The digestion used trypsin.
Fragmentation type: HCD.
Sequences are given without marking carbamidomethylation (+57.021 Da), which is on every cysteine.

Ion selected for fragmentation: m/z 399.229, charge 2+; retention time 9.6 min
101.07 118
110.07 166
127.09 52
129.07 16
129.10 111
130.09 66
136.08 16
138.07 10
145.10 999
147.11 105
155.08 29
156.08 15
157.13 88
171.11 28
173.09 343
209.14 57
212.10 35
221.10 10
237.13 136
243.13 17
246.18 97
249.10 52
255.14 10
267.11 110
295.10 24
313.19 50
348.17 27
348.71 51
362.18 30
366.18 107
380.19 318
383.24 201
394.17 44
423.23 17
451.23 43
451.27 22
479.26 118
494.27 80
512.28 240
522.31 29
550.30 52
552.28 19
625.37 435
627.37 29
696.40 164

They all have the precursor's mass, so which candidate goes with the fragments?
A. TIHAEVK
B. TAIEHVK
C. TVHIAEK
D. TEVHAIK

Answer: B

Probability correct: 0.99
Ions assigned:
147.11	y(1)
246.18	y(2)
383.24	y(3)
512.28	y(4)
625.37	y(5)
313.19	y(5)(2+)
696.40	y(6)
348.71	y(6)(2+)
173.09	b(2)
552.28	b(5)
129.10	y(1)-H2O
130.09	y(1)-NH3
494.27	y(4)-H2O
155.08	b(2)-H2O
145.10	a(2)
209.14	int. HV-CO
237.13	int. HV
243.13	int. IE
249.10	int. EH-H2O
267.11	int. EH
348.17	int. EHV-H2O
362.18	int. IEH-H2O
366.18	int. EHV
380.19	int. IEH
451.23	int. AIEH
479.26	int. IEHV
110.07	imm H